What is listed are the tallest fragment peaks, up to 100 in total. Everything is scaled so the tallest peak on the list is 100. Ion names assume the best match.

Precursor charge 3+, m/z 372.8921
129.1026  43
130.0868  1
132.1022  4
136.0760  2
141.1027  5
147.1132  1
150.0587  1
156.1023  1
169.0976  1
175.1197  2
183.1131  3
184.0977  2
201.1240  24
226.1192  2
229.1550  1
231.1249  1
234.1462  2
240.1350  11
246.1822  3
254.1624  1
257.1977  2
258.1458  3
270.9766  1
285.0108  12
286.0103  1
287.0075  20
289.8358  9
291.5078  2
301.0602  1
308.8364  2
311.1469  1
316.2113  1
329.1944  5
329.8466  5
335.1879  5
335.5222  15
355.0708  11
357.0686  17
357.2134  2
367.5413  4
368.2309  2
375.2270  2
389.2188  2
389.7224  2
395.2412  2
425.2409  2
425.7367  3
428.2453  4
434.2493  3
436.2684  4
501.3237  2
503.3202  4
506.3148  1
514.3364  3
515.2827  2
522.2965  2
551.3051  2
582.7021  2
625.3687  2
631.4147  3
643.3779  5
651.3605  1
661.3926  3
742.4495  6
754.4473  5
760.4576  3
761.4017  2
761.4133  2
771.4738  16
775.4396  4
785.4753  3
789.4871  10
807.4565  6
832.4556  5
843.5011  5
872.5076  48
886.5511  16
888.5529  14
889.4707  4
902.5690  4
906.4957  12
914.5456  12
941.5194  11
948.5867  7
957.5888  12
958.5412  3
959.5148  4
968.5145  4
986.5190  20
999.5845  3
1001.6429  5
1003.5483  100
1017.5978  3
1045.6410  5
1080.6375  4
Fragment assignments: 246.1822 [y2], 375.2270 [y3], 503.3202 [y4], 631.4147 [y5], 316.2113 [y5^2], 760.4576 [y6], 888.5529 [y7], 1001.6429 [y8], 501.3237 [y8^2], 357.2134 [b3], 742.4495 [b6], 999.5845 [b8], 229.1550 [y2-NH3], 436.2684 [y7-NH3^2], 201.1240 [a2]
Candidates:
#1 DLKEKKEKV (90%)
Mods: none
Theoretical neutral mass: 1115.6550 Da
Precursor error: -0.5 ppm
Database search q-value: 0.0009
Precursor neutral mass: 1115.654 Da
Residues the ladder does not order: none

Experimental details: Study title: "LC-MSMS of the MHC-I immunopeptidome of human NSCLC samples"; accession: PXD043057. The sample was obtained from Homo sapiens. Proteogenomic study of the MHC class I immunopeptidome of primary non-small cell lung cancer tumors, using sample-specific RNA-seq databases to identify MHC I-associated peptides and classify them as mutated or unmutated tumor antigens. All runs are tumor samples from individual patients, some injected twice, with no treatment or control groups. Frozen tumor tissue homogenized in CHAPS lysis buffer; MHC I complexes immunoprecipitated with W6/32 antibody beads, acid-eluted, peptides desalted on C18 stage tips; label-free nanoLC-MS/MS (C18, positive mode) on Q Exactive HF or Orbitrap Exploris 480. Conditions of this sample: material: lung tumor tissue; clinical group: non-small cell lung carcinoma; extract: MHC class I immunoprecipitation (W6/32), eluted peptides. No enzymatic digestion preceded the measurement of these peptides.